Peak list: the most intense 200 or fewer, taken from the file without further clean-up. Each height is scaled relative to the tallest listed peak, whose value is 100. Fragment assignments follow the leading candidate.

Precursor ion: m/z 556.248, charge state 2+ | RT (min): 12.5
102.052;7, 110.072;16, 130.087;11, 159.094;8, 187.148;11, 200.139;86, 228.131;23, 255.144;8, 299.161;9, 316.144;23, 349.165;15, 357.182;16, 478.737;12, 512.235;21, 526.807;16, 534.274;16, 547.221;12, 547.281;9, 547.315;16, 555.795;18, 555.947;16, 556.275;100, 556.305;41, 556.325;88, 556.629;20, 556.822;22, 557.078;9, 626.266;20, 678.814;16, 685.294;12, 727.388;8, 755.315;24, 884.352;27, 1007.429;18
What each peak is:
349.165	y2 +C(+57.02)R(+14.02)
512.235	y3 +Y
626.266	y4 +N
755.315	y5 +E
884.352	y6 +E
228.131	b2 +NL
357.182	b3 +E
200.139	a2
Call: NLEENYC(+57.02)R(+14.02)
Confidence: 0.85
Competing matches: -
Calculated mass: 1110.4764 Da | Bond coverage: 5 of 7 | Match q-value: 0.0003 | Neutral mass: 1110.481 Da

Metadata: Digestion: trypsin. Precursor fragmentation: HCD.